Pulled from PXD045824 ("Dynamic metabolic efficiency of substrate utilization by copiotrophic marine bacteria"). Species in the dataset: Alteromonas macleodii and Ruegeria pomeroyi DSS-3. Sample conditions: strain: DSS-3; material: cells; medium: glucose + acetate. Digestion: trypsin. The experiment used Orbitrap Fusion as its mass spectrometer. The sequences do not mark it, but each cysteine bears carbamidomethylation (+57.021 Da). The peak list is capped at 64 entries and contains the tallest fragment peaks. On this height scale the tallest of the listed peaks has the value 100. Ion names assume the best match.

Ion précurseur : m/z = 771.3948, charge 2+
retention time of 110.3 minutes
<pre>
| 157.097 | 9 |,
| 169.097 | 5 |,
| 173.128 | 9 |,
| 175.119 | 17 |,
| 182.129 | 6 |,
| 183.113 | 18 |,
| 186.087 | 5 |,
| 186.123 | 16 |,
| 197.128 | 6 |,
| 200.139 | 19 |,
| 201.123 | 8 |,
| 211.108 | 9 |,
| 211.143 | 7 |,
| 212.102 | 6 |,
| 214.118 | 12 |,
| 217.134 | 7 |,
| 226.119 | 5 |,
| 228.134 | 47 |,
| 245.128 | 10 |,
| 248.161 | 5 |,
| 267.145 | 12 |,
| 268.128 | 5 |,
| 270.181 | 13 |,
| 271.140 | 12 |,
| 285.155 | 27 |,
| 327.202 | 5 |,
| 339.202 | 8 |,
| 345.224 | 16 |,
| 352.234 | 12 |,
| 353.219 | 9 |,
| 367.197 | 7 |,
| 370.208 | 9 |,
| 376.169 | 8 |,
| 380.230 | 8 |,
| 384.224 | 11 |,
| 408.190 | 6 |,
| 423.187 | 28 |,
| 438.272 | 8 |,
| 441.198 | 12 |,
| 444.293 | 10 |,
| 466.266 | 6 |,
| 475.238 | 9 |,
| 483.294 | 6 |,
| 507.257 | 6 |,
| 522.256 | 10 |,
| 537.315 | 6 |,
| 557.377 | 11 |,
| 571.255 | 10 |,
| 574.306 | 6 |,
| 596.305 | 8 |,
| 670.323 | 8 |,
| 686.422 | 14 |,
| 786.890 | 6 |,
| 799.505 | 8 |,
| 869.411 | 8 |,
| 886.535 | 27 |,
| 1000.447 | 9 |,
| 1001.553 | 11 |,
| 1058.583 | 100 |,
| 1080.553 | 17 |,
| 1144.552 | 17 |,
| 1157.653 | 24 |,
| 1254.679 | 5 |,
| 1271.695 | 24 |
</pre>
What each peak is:
  200.139 a2
  211.108 b2-NH3
  228.134 b2
  267.145 b3-H2O
  268.128 b3-NH3
  285.155 b3
  376.169 internal-PFM
  380.230 b4-H2O
  408.190 y3
  475.238 internal-PFMV
  507.257 y4-CH4SO
  571.255 y4
  574.306 internal-PFMVV
  670.323 y5
  1080.553 y9-CH4SO
  1144.552 y9
Best match: QVGIPFMVVYM[Oxidation]NK
Posterior probability: 0.99
Runners-up: n/a
Modified residues: oxidation on M11 | Theoretical neutral mass: 1540.7782 Da | Cleavages seen: 6 of 12 | Protein's organism: Ruegeria pomeroyi | Neutral mass: 1540.775 Da
Probably co-isolated: GVINVGDSIEIVGIR (2+, m/z 770.94): b2 157.097, y1 175.119, b3 270.181, y3 345.224, b4 384.224, y4 444.293, b5 483.294, y5 557.377, y6 686.422, y7 799.505, y8 886.535, y10 1058.583, y11 1157.653, y12 1271.695